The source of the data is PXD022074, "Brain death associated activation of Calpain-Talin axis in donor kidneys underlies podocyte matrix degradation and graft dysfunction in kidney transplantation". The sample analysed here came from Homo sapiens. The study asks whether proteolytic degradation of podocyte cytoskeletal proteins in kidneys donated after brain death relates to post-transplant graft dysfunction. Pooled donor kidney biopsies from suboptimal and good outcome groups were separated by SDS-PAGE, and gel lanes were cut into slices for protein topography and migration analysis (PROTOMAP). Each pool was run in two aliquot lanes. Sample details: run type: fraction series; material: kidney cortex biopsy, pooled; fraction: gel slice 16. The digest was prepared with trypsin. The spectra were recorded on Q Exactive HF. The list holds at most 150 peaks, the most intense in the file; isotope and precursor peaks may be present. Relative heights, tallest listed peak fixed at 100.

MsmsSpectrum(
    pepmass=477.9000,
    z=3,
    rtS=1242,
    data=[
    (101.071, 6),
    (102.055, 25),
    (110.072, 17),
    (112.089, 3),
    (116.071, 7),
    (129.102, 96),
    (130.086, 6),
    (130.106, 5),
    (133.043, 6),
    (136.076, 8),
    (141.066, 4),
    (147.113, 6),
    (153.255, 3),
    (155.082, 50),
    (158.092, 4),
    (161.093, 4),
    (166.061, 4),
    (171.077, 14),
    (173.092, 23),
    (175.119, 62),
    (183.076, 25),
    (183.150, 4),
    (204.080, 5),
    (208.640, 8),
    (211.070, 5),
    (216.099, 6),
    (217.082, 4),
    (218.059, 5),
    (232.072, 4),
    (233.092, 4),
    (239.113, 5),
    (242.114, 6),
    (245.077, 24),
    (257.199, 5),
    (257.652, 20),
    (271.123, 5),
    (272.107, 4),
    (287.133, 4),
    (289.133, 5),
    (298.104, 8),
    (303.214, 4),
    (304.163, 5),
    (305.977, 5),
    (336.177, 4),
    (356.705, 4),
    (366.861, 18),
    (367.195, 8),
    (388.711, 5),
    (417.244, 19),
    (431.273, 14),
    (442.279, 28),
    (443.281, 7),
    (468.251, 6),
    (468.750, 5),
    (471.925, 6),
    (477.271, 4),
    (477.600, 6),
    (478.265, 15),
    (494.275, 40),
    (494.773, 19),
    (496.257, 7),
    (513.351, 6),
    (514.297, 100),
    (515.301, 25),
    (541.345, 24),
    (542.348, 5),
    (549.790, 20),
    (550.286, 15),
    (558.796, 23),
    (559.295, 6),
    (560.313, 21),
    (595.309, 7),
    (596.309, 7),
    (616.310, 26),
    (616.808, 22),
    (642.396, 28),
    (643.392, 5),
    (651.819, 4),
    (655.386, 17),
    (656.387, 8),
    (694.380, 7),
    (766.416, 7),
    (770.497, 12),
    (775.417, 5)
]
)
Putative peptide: EADEGC(cam)KKPLER [very high]
Modifications: carbamidomethylation on C6
Monoisotopic mass: 1430.6824 Da
Error: -2.9 ppm
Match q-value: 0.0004
Residues the ladder does not order: G5-C6
Interpreted peaks: 102.06 = a_1, 112.09 = immonium R-NH3, 133.04 = immonium C(cam), 158.09 = y_1-NH3, 173.09 = a_2, 175.12 = y_1, 183.08 = b_2-H2O, 217.08 = internal DE-CO, 218.06 = internal GC(cam), 245.08 = internal DE, 257.20 = internal KK, 257.65 = y_4(2+), 287.13 = y_2-NH3, 289.13 = internal C(cam)K, 298.10 = b_3-H2O, 304.16 = y_2, 417.24 = y_3, 494.28 = y_8(2+), 494.77 = y_8(2+) iso1, 514.30 = y_4, 515.30 = y_4 iso1, 549.79 = y_9-H2O(2+), 550.29 = y_9-H2O(2+) iso1, 558.80 = y_9(2+), 559.30 = y_9(2+) iso1, 616.31 = y_10(2+), 616.81 = y_10(2+) iso1, 642.40 = y_5, 651.82 = y_11(2+), 770.50 = y_6